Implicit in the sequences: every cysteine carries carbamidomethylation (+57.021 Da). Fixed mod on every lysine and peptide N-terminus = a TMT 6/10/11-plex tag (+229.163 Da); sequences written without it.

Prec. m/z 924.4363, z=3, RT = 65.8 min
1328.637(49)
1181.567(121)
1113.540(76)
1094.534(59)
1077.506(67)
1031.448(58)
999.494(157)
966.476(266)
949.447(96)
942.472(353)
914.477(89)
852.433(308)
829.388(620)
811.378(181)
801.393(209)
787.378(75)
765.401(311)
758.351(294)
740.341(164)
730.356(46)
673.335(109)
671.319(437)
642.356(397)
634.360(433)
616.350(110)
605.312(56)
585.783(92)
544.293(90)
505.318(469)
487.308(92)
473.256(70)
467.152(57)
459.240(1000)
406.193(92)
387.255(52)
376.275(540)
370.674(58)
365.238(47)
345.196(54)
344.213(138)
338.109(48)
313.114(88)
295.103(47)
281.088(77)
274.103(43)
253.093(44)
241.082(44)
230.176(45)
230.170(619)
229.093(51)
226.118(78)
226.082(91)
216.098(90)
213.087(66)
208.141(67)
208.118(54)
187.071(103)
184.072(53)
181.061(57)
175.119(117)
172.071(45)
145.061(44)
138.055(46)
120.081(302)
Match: NDPDSALGNGSGEFSQNSMEEK
Estimated confidence: firm, 99%
Theoretical neutral mass: 2770.2758 Da | Precursor error: +4.1 ppm | Share of listed intensity explained: 78% | Source protein: Cordon-bleu protein-like 1 (COBLL1, Q53SF7) | Protein positions: 457-478 | Taxon: Homo sapiens | Residues the ladder does not order: P3-D4, G10-E13
What each peak is: 376.28 (y(1)+) | 505.32 (y(2)+) | 634.36 (y(3)+) | 765.40 (y(4)+) | 852.43 (y(5)+) | 966.48 (y(6)+) | 1094.53 (y(7)+) | 1181.57 (y(8)+) | 1328.64 (y(9)+) | 344.21 (b(1)+) | 459.24 (b(2)+) | 671.32 (b(4)+) | 758.35 (b(5)+) | 829.39 (b(6)+) | 942.47 (b(7)+) | 999.49 (b(8)+) | 1113.54 (b(9)+) | 487.31 (y(2)-H2O+) | 616.35 (y(3)-H2O+) | 949.45 (y(6)-NH3+) | 1077.51 (y(7)-NH3+) | 740.34 (b(5)-H2O+) | 811.38 (b(6)-H2O+) | 730.36 (a(5)+) | 801.39 (a(6)+) | 914.48 (a(7)+) | 145.06 (int. GS) | 172.07 (int. GN) | 187.07 (int. GE) | 213.09 (int. DP) | 216.10 (int. SQ) | 229.09 (int. GNG) | 274.10 (int. DSA) | 120.08 (immonium F) | 230.17 (cleaved tag)

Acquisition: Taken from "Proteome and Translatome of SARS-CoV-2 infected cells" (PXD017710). Biological source: Homo sapiens. Conditions of this sample: run type: fraction series; material: cells; fraction: 1. Peptides were produced with trypsin as the protease. Which instrument and fragmentation? Q Exactive HF and HCD.